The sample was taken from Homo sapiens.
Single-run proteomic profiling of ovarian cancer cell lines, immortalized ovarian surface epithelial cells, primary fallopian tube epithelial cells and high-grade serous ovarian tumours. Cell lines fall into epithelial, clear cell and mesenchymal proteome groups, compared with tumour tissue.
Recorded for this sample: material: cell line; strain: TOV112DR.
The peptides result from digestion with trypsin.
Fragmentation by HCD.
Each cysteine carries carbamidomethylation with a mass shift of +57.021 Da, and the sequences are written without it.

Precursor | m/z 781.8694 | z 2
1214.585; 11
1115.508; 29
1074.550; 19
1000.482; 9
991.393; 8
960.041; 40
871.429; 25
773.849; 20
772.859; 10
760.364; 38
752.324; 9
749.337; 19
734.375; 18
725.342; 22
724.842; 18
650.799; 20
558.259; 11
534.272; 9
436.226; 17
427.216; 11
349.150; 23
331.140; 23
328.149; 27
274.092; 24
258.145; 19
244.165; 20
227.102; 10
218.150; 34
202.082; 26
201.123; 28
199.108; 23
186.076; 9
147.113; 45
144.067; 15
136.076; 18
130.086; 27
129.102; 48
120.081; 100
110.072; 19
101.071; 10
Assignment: (+43.01)-ASFVDEHTVCGVAK
Match probability: 0.99
Also possible: none close
Modified residues: carbamylation on the N-terminus | Calculated mass: 1561.7195 Da | Bonds covered: 10 of 13 | Source protein: Thioredoxin reductase 2, mitochondrial (TXNRD2, Q9NNW7) | Observed mass: 1561.724 Da
Matched peaks: 110.072 (immonium H) | 120.081 (immonium F) | 129.102 (y1-18) | 130.086 (y1-17) | 147.113 (y1) | 201.123 (y2-17) | 202.082 (b2) | 218.150 (y2) | 331.140 (b3-18) | 349.150 (b3) | 427.216 (y8-18(2+)) | 436.226 (y8(2+)) | 534.272 (y5) | 558.259 (y10(2+)) | 724.842 (y13(2+)) | 725.342 (y13(2+)+i) | 734.375 (y7) | 772.859 (p-18(2+)) | 871.429 (y8) | 1000.482 (y9) | 1115.508 (y10) | 1214.585 (y11)